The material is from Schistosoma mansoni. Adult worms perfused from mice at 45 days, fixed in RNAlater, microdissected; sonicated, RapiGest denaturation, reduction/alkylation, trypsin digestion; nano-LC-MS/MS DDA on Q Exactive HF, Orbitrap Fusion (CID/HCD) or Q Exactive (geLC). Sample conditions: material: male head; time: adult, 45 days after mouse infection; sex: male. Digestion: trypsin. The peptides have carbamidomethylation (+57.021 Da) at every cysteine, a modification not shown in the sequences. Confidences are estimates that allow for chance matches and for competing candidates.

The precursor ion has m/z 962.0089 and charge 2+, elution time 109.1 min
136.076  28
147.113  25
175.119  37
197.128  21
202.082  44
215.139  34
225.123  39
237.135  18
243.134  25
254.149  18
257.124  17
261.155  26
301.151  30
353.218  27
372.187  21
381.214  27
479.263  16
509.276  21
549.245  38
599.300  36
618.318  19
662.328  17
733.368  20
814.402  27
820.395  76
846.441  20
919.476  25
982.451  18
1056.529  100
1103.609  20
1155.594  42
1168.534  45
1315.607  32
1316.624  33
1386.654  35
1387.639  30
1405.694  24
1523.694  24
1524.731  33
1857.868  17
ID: ELGVQQLVHVSALCQNK
Confidence: secure
Mods: only the fixed ones
Chemical formula: C82H139N25O26S
Theoretical neutral mass: 1922.0044 Da
Error: -0.6 ppm
Explained intensity: 49%
Bond coverage: 10 of 16
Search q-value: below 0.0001
Neutral mass: 1922.003 Da
Explained peaks:
y9	1056.529
y7	820.395
y10	1155.594
b2-H2O	225.123
y4	549.245
a2	215.139
b4-H2O	381.214
y2	261.155
b2	243.134
y1	147.113
y8	919.476
b5-H2O	509.276
y3-NH3	372.187
y6	733.368
b10	1103.609
internal VH	237.135
internal QQ	257.124
y5	662.328